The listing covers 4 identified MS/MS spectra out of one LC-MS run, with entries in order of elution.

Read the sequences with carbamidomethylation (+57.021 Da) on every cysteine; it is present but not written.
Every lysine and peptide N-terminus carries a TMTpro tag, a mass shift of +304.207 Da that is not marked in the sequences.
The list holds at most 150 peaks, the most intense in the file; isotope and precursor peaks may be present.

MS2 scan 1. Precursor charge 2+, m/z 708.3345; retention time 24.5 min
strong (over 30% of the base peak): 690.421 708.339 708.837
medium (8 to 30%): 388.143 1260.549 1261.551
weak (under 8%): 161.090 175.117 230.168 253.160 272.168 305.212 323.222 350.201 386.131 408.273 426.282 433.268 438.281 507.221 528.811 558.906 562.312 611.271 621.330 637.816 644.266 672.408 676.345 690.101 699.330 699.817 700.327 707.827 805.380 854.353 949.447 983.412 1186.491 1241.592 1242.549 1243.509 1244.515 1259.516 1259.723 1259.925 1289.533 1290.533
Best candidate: QENESGYER, good
Backbone bonds with an ion: 6 of 8
Observed mass: 1414.654 Da
Matched peaks: 175.117: y1, 305.212: whole tag, 433.268: b1, 507.221: y4-NH3, 562.312: b2, 611.271: y5, 676.345: b3, 699.330: precursor-H2O++, 699.817: precursor-NH3++, 805.380: b4, 854.353: y7, 949.447: b6, 983.412: y8

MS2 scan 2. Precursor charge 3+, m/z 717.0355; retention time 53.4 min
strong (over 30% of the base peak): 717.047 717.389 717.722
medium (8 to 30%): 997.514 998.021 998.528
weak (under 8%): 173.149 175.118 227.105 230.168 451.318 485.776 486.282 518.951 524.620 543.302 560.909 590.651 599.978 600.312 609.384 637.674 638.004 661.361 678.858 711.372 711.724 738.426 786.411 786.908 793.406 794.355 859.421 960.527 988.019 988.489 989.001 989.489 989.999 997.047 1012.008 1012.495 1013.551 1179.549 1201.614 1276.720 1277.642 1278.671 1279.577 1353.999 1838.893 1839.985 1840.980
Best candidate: EIMDAAEDYAKER, good
Backbone bonds with an ion: 4 of 12
Observed mass: 2148.085 Da
Matched peaks: 175.118: y1, 485.776: y5++, 486.282: y5++ iso1, 543.302: y6++, 678.858: y9++, 711.372: precursor-NH3+++, 793.406: b4, 988.019: b12++, 1179.549: b8

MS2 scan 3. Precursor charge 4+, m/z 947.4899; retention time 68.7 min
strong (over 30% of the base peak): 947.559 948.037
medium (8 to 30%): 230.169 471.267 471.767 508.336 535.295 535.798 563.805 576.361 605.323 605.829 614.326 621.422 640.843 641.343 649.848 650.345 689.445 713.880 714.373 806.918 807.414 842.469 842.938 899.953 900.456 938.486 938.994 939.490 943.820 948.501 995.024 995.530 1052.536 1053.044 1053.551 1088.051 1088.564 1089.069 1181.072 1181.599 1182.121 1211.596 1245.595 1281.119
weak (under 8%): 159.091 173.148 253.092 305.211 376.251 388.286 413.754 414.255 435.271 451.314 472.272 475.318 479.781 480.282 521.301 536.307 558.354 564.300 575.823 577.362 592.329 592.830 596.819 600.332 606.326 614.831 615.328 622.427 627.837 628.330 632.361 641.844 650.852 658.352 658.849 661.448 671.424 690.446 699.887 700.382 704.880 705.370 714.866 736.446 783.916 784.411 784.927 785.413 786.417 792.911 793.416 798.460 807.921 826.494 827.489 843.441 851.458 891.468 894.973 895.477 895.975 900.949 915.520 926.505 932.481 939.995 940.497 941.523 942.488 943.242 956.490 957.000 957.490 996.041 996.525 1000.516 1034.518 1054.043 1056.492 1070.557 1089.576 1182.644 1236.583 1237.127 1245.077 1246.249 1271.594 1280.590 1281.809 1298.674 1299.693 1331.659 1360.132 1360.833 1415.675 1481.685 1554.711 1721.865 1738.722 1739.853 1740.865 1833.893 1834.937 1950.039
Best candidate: AVTLHDQGTAQWADLSSQFYLREEDIGK, firm
Backbone bonds with an ion: 24 of 27
Observed mass: 3785.930 Da
Matched peaks: 159.091: immonium W, 253.092: internal HD, 305.211: whole tag, 376.251: b1, 413.754: b5++, 414.255: b5++ iso1, 451.314: y1, 471.267: b6++, 471.767: b6++ iso1, 472.272: b6++ iso2, 475.318: b2, 508.336: y2, 535.295: b7++, 535.798: b7++ iso1, 558.354: b3-H2O, 563.805: b8++, 575.823: y7++, 576.361: b3, 577.362: b3 iso1, 605.323: b9-H2O++, 605.829: b9-H2O++ iso1, 606.326: b9-H2O++ iso2, 614.326: b9++, 614.831: b9++ iso1, 615.328: b9++ iso2, 621.422: y3, 622.427: y3 iso1, 632.361: y8++, 640.843: b10-H2O++, 641.343: b10-H2O++ iso1, 641.844: b10-H2O++ iso2, 649.848: b10++, 650.345: b10++ iso1, 650.852: b10++ iso2, 661.448: a4, 671.424: b4-H2O, 689.445: b4, 690.446: b4 iso1, 704.880: b11-H2O++, 705.370: b11-NH3++, 713.880: b11++, 736.446: y4, 806.918: b12++, 807.414: b12++ iso1, 807.921: b12++ iso2, 826.494: b5, 842.938: y11-NH3++, 843.441: y11-NH3++ iso1, 851.458: y11++, 894.973: y12++, 895.477: y12++ iso1, 895.975: y12++ iso2, 899.953: b14++, 900.456: b14++ iso1, 938.486: y13++, 938.994: y13++ iso1, 939.490: y13++ iso2, 939.995: y13++ iso3, 941.523: b6, 943.242: precursor-NH3++++, 956.490: b15++, 995.024: y14++, 995.530: y14++ iso1, 996.041: y14++ iso2, 1034.518: b17-H2O++, 1052.536: y15++, 1053.044: y15++ iso1, 1053.551: y15++ iso2, 1054.043: y15++ iso3, 1088.051: y16++, 1181.072: b19++, 1298.674: b10

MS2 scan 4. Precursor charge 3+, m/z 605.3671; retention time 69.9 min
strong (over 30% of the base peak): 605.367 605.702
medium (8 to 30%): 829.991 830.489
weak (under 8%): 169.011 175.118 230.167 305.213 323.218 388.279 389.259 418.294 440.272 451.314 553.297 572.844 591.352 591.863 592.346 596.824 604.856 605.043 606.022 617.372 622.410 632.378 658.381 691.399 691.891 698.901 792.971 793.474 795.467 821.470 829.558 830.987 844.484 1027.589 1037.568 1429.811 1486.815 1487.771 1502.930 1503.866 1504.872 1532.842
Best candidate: LVDYLEGIRK, good
Backbone bonds with an ion: 4 of 9
Observed mass: 1813.079 Da
Matched peaks: 305.213: whole tag, 389.259: y4++, 418.294: b1, 451.314: y1, 591.863: y7++, 605.367: precursor+++, 605.702: precursor+++ iso1, 632.378: b3, 698.901: y9++, 1037.568: b6

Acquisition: Species listed for the study: Homo sapiens and Bos taurus. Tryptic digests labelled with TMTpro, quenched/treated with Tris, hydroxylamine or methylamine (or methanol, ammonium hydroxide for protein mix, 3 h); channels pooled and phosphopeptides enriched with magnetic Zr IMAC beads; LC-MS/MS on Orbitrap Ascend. Recorded for this sample: strain: Expi293; material: cell line tryptic peptides; treatment: Tris quench. Proteins were proteolysed with trypsin. The instrument in this experiment was Orbitrap Ascend; ions were fragmented by HCD.